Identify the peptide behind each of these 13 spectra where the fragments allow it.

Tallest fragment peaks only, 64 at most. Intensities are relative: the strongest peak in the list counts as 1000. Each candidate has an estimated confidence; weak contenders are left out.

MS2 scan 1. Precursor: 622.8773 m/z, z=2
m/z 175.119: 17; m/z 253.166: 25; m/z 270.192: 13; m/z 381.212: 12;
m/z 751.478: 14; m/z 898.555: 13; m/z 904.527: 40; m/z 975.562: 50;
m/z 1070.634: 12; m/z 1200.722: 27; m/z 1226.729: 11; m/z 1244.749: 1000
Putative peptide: LRAPVTLFTAR
Reliability: good
Modified residues: none; Mass error: -0.0 ppm; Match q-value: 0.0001; Protein: Fatty acid synthase (LOC113498344, A0A7E5W0P0); Precursor neutral mass: 1243.740 Da; Order not shown by the fragments: L1-R2, P4-L7, T9-A10
Peak identities:
mz,ion
1244.749,p
975.562,y9
904.527,y8
253.166,b2-NH3
175.119,y1
751.478,b7
270.192,b2
898.555,b8
1070.634,b10

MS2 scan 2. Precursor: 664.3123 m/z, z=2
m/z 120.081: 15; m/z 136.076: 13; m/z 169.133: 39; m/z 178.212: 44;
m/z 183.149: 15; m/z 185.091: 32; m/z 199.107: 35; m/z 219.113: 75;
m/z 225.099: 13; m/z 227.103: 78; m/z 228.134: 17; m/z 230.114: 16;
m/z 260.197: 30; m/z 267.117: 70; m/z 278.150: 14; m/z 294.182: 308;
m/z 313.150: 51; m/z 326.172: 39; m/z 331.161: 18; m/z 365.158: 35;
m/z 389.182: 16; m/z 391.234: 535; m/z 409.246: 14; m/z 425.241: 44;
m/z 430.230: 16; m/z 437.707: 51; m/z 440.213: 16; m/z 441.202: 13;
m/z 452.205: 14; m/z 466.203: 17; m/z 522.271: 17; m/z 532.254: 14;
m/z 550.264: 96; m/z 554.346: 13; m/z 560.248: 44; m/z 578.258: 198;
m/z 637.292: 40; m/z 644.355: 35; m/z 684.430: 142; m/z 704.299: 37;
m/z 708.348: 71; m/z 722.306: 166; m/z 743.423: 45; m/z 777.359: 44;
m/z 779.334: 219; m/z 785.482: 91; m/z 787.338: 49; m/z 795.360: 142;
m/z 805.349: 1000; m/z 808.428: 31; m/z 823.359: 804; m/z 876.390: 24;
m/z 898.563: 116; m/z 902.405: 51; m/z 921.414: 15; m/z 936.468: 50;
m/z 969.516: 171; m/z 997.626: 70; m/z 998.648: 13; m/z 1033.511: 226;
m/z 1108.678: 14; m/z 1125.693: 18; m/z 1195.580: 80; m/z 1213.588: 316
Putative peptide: YMPEVWSLM[+15.9949]R
Reliability: good
Modified residues: oxidation on M9; Mass error: -0.0 ppm; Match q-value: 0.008; Protein: Gamma-tubulin complex component 3 homolog isoform X1 (LOC113492718, A0A7E5VCX4); Precursor neutral mass: 1326.610 Da; Order not shown by the fragments: Y1-M2, E4-V5, S7-R10
Peak identities:
mz,ion
1033.511,y8
969.516,y8-CH4SO
708.348,y5
267.117,a2
936.468,y7
743.423,y6-CH4SO
644.355,y5-CH4SO
522.271,y4
136.076,imm Y

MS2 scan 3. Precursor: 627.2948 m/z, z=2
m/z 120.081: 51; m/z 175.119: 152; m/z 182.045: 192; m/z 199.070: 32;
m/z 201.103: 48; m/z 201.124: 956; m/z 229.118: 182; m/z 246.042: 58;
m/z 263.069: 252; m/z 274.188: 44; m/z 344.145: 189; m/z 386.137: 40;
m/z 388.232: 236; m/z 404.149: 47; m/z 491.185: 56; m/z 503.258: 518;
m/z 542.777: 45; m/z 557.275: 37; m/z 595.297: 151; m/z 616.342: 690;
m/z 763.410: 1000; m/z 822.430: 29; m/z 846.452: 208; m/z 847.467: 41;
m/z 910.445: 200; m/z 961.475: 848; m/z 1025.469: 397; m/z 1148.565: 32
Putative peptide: DIDM[+15.9949]FLDNVR
Reliability: firm
Modified residues: oxidation on M4; Mass error: -0.6 ppm; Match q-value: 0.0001; Protein: Striatin-interacting protein 1 (LOC113500551, A0A7E5W910); Precursor neutral mass: 1252.575 Da; Order not shown by the fragments: D1-I2
Peak identities:
mz,ion
763.410,y6
201.124,a2
961.475,y8-CH4SO
616.342,y5
503.258,y4
1025.469,y8
263.069,int DM[+15.9949]
388.232,y3
846.452,y7-CH4SO
910.445,y7
344.145,b3
229.118,b2
175.119,y1
595.297,p-CH4SO++
491.185,b4
120.081,imm F
274.188,y2

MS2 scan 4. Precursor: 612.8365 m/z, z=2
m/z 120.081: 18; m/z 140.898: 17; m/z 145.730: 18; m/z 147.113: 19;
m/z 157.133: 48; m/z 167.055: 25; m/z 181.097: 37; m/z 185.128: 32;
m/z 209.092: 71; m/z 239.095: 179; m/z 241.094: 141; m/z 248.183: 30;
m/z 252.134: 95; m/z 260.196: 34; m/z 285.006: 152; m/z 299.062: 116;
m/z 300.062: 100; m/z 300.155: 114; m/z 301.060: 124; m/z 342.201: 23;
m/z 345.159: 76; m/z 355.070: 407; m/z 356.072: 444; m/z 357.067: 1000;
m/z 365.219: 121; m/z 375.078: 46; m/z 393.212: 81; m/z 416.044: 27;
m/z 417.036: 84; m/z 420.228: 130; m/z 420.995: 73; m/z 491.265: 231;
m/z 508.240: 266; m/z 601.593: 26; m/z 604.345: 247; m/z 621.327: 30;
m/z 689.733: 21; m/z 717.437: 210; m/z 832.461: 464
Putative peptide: [-17.0265]-QPALDLLAC[+57.0215]IK
Reliability: firm
Modified residues: cyclisation to pyroglutamate on the N-terminus and carbamidomethylation on C9; Mass error: +0.0 ppm; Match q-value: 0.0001; Protein: Small ribosomal subunit protein mS29 (LOC113496668, A0A7E5VUE2); Precursor neutral mass: 1223.658 Da; Order not shown by the fragments: Q1-P2, A3-L4
Peak identities:
mz,ion
832.461,y7
508.240,b5
604.345,y5
491.265,y4
717.437,y6
420.228,y3
365.219,a4
300.155,int ALD
252.134,a3
393.212,b4
345.159,int LAC[+57.0215]
209.092,b2
181.097,a2
260.196,y2
621.327,b6
342.201,int LDL
147.113,y1

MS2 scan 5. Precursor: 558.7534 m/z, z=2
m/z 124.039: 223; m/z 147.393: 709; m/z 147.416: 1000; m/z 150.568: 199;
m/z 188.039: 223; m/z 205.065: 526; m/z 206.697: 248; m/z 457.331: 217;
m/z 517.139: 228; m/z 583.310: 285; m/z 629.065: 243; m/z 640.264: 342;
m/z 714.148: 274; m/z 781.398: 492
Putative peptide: GM[+15.9949]MPTPAHMK
Reliability: good
Modified residues: oxidation on M2; Mass error: -0.3 ppm; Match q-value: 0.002; Protein: Probable serine hydrolase (LOC113498527, A0A7E5W1G3); Precursor neutral mass: 1115.492 Da; Order not shown by the fragments: G1-M2, P4-T5, P6-K10
Peak identities:
mz,ion
205.065,b2
781.398,y7
583.310,y5

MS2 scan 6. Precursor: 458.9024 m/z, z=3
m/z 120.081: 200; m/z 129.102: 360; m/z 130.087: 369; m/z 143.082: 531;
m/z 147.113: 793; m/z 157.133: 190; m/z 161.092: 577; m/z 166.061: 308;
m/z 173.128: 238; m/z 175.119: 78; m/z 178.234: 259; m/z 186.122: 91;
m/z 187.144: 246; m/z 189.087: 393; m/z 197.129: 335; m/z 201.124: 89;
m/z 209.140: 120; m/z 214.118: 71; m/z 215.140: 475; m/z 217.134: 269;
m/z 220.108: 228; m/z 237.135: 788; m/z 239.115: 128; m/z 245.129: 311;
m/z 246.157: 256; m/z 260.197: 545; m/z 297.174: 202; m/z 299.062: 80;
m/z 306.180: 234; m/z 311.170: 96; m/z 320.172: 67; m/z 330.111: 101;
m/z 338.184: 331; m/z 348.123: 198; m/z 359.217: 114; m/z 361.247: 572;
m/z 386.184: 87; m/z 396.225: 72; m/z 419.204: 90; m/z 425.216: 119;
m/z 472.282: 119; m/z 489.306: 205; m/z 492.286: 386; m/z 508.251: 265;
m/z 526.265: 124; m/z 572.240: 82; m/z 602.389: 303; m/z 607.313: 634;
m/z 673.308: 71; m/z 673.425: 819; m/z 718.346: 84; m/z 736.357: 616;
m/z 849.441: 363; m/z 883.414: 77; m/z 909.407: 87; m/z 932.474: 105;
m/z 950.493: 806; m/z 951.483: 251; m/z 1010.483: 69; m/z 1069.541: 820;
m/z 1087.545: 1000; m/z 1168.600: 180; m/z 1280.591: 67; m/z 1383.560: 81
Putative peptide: STVHTLEDMTIK
Reliability: firm
Modified residues: none; Mass error: -0.5 ppm; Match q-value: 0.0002; Protein: Leucine-rich PPR motif-containing protein, mitochondrial-like (LOC113501818, A0A7E5WDZ9); Precursor neutral mass: 1373.685 Da; Order not shown by the fragments: S1-T2
Peak identities:
mz,ion
1087.545,y9
1069.541,y9-H2O
950.493,y8
147.113,y1
237.135,int VH
607.313,y5
736.357,y6
161.092,a2
361.247,y3
260.197,y2
215.140,int TL
189.087,b2
492.286,y4
130.087,y1-NH3
849.441,y7
129.102,y1-H2O
197.129,int TL-H2O
338.184,int TVH
508.251,b5-H2O
187.144,int TL-CO
173.128,int TV-CO
348.123,int DMT
1168.600,y10-H2O
239.115,int HT
526.265,b5
209.140,int VH-CO
425.216,b4
932.474,y8-H2O
330.111,int DMT-H2O
311.170,b6-H2O++
201.124,int TV
718.346,y6-H2O
883.414,b8
320.172,int TVH-H2O

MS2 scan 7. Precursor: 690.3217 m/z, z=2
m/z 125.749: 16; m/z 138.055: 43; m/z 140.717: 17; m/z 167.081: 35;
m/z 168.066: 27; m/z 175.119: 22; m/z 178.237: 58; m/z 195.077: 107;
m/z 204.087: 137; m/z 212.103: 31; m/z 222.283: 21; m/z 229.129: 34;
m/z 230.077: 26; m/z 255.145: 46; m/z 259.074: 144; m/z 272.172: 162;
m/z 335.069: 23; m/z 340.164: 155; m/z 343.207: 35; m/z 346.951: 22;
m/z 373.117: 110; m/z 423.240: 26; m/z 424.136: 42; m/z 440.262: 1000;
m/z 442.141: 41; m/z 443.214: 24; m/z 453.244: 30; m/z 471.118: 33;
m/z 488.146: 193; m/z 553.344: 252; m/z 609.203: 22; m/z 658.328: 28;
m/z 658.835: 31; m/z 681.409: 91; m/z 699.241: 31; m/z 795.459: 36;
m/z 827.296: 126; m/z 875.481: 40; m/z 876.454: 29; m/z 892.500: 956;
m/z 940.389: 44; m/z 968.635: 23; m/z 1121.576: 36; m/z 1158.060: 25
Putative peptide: [-17.0265]-QM[+15.9949]NDPNQLPAPR
Reliability: firm
Modified residues: cyclisation to pyroglutamate on the N-terminus and oxidation on M2; Mass error: -0.8 ppm; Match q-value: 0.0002; Protein: Gem-associated protein 5-like (LOC113507272, A0A7E5WYK4); Precursor neutral mass: 1378.629 Da; Order not shown by the fragments: Q1-M2
Peak identities:
mz,ion
440.262,y4
892.500,y8
553.344,y5
488.146,b4
272.172,y2
340.164,int PNQ
259.074,b2
827.296,b7
373.117,b3
195.077,b2-CH4SO
681.409,y6
255.145,y2-NH3
940.389,b8
875.481,y8-NH3
795.459,y7
1121.576,y10
343.207,y3
471.118,b4-NH3
212.103,int PN
699.241,b6
658.835,p-CH4SO++ 13C
453.244,int PNQL
658.328,p-CH4SO++
423.240,y4-NH3
230.077,int ND
175.119,y1

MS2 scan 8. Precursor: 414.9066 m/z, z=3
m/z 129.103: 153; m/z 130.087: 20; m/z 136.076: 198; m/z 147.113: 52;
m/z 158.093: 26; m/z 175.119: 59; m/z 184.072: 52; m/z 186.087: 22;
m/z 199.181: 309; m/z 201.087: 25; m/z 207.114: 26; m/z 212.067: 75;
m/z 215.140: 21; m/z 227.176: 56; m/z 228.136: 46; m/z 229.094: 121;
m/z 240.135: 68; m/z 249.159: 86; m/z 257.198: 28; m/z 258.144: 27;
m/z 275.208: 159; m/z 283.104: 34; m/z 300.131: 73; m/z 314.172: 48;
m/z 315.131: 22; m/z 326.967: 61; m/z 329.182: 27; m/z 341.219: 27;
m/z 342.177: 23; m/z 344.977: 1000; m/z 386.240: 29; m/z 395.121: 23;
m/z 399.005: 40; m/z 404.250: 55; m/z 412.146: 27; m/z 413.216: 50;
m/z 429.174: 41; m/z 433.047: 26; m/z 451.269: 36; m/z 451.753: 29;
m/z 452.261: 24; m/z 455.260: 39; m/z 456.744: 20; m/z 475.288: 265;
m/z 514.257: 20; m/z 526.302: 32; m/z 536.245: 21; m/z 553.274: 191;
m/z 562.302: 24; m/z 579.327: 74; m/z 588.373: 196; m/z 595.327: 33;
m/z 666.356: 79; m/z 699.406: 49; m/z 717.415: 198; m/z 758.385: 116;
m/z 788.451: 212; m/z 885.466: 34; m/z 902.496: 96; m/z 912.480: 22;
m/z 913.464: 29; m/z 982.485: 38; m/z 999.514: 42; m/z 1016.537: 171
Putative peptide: LINNAEIAEKK
Reliability: tentative
Other contenders: ILNNAEIAEKK, tentative
The I/L forms fit the peaks equally well.
Precursor neutral mass: 1241.698 Da
Peak identities (first sequence):
mz,ion
199.181,a2
475.288,y4
788.451,y7
717.415,y6
588.373,y5
1016.537,y9
275.208,y2
129.103,y1-H2O
902.496,y8
300.131,int NNA
227.176,b2
404.250,y3
147.113,y1
413.216,int INNA
699.406,y6-H2O
314.172,int AEI
999.514,y9-NH3
429.174,int NNAE
455.260,b4
885.466,y8-NH3
526.302,b5
451.753,y8++
386.240,y3-H2O
257.198,y2-H2O
341.219,b3
329.182,int AEK
342.177,int INN
315.131,int NAE
130.087,y1-NH3

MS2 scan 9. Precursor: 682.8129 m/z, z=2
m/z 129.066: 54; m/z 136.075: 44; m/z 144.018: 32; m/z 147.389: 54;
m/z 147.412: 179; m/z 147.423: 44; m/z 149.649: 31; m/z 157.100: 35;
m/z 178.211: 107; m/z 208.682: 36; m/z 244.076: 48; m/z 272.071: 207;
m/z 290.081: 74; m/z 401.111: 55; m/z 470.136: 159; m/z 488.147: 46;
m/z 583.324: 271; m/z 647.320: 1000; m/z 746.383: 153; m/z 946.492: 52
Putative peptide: EC[+57.0215]ESLVPQM[+15.9949]QK
Reliability: good
Modified residues: carbamidomethylation on C2 and oxidation on M9; Mass error: +0.0 ppm; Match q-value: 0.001; Protein: Exosome complex component MTR3-like isoform X1 (LOC113494215, A0A7E5VIX2); Precursor neutral mass: 1363.611 Da; Order not shown by the fragments: E1-C2, S4-L5, P7-K11
Peak identities:
mz,ion
647.320,y5
272.071,b2-H2O
746.383,y6
290.081,b2
401.111,b3-H2O
946.492,y8
488.147,b4-H2O

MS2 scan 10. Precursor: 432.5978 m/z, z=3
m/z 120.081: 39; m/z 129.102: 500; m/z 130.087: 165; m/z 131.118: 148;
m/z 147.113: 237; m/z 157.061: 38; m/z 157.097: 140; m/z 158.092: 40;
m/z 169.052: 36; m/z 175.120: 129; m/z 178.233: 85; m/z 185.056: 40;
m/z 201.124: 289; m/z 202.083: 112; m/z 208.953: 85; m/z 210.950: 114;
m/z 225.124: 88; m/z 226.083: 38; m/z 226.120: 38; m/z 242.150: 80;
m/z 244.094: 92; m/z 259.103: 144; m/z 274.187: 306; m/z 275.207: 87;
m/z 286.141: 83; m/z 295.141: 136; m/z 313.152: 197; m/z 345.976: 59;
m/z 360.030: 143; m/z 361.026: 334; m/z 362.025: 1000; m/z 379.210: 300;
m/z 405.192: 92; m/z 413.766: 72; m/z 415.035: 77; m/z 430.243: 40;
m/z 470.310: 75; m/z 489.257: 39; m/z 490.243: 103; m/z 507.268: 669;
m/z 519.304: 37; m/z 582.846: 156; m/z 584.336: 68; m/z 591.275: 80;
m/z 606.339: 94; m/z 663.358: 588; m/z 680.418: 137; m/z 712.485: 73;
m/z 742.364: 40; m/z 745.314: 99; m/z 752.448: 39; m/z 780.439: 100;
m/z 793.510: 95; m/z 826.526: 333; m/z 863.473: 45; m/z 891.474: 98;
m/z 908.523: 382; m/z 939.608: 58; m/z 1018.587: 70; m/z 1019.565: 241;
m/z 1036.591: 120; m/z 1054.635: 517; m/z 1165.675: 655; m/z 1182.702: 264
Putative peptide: LQDINARPIKK
Reliability: firm
Modified residues: none; Mass error: -0.4 ppm; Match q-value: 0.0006; Precursor neutral mass: 1294.772 Da; Order not shown by the fragments: A6-I9
Peak identities:
mz,ion
1165.675,y10-NH3
1054.635,y9
129.102,y1-H2O
826.526,y7
1182.702,y10
147.113,y1
130.087,y1-NH3
582.846,y10-H2O++
891.474,b8-NH3
225.124,b2-NH3
275.207,y2
242.150,b2
470.310,y8++
712.485,y6
413.766,y7++
939.608,y8
519.304,y9-NH3++

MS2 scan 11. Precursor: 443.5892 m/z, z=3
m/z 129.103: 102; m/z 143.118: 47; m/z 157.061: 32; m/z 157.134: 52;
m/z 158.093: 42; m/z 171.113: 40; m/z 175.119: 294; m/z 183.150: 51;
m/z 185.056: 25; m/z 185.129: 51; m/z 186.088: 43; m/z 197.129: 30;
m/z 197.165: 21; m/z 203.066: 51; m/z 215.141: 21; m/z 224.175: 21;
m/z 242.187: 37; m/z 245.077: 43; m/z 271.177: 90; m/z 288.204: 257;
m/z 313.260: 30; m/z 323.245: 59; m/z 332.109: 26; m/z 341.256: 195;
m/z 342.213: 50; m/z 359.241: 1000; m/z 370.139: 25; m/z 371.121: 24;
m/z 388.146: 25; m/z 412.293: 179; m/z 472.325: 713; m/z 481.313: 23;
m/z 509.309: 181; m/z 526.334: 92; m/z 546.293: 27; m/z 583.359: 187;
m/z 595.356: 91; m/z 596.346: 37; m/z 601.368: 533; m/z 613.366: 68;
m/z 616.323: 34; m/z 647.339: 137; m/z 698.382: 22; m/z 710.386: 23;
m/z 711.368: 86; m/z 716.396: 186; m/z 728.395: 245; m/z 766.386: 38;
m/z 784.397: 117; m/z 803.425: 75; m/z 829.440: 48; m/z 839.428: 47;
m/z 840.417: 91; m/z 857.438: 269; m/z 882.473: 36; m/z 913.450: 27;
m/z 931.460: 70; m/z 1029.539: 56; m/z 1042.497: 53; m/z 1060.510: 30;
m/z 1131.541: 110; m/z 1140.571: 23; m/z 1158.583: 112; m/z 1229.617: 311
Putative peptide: KLVANSDELALR
Reliability: firm
Modified residues: none; Mass error: -0.1 ppm; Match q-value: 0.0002; Protein: Ribosomal RNA processing protein 1 homolog (LOC113502729, A0A7E5WHI2); Precursor neutral mass: 1327.746 Da; Order not shown by the fragments: K1-L2
Peak identities:
mz,ion
359.241,y3
472.325,y4
601.368,y5
175.119,y1
857.438,b8
288.204,y2
728.395,b7
341.256,b3
583.359,y5-H2O
716.396,y6
509.309,b5-NH3
412.293,b4
526.334,b5
840.417,b8-NH3
595.356,b6-H2O
271.177,y2-NH3
711.368,b7-NH3
803.425,y7
613.366,b6
323.245,b3-H2O
157.134,int LA-CO
185.129,int LA
203.066,int SD
342.213,y3-NH3
829.440,a8
839.428,b8-H2O
143.118,int VA-CO
245.077,int DE
186.088,int AN
158.093,y1-NH3
171.113,int VA
596.346,b6-NH3
242.187,b2
313.260,a3
332.109,int SDE
388.146,int ANSD
185.056,int SD-H2O
710.386,b7-H2O
698.382,y6-H2O
224.175,b2-H2O

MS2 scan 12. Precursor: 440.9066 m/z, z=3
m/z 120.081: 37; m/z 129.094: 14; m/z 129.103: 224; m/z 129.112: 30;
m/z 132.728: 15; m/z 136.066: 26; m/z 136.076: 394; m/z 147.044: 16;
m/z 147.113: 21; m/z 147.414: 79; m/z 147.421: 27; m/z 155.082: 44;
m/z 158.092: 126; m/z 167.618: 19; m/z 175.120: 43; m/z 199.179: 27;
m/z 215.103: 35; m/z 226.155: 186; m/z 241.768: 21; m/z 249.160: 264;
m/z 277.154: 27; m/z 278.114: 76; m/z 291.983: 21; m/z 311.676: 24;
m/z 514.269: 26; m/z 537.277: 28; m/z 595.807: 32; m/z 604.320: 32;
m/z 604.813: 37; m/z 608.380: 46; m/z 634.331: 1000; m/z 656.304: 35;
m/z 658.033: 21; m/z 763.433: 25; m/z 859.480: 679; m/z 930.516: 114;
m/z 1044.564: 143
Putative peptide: LYNAPKPQYAR
Reliability: firm
Modified residues: none; Mass error: -0.5 ppm; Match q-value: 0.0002; Protein: Large ribosomal subunit protein bL17m (LOC113495686, A0A7E5VPZ4); Precursor neutral mass: 1319.698 Da; Order not shown by the fragments: P5-K6, Q8-A10
Peak identities:
mz,ion
634.331,y5
859.480,y7
136.076,imm Y
249.160,a2
226.155,int PK
1044.564,y9
158.092,y1-NH3
930.516,y8
278.114,int YN
175.120,y1
604.320,y10++
595.807,y10-NH3++
129.112,imm R
537.277,y4
277.154,b2
514.269,y9-NH3++

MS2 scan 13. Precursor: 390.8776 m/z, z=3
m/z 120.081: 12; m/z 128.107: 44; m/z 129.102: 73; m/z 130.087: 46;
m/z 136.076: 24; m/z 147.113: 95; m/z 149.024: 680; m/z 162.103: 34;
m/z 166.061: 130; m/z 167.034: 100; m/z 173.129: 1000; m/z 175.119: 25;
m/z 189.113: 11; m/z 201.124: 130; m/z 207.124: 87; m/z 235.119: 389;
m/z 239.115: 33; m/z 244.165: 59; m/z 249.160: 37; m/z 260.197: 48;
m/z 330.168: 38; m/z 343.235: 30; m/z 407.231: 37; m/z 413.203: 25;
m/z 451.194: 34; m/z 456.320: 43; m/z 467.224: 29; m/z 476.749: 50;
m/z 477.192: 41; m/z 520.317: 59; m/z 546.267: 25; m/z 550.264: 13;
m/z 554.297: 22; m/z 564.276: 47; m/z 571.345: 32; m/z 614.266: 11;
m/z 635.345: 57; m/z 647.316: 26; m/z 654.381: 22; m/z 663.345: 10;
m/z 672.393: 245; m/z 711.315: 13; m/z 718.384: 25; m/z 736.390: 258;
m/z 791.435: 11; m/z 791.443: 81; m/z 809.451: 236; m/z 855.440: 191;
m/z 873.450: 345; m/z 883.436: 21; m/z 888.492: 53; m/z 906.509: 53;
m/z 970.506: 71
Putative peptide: SLPHTDLM[+15.9949]LK
Reliability: firm
Modified residues: oxidation on M8; Mass error: -0.4 ppm; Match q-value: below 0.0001; Protein: Uncharacterized protein LOC113494674 (LOC113494674, A0A7E5VKN5); Precursor neutral mass: 1169.611 Da; Order not shown by the fragments: S1-L2
Peak identities:
mz,ion
173.129,a2
235.119,int PH
873.450,y7
736.390,y6
672.393,y6-CH4SO
809.451,y7-CH4SO
855.440,y7-H2O
201.124,b2
147.113,y1
207.124,int PH-CO
129.102,y1-H2O
970.506,y8
520.317,y4
635.345,y5
906.509,y8-CH4SO
476.749,y8-H2O++
260.197,y2
564.276,int PHTDL
130.087,y1-NH3
456.320,y4-CH4SO
330.168,int TDL
407.231,y3
451.194,int PHTD
239.115,int HT
571.345,y5-CH4SO
343.235,y3-CH4SO
467.224,int HTDL
718.384,y6-H2O
711.315,int PHTDLM[+15.9949]

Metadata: The study's record names Spodoptera frugiperda and Trichoplusia ni. Digested with trypsin. Where isotope peaks gave a fragment's charge, it was converted to its singly charged m/z.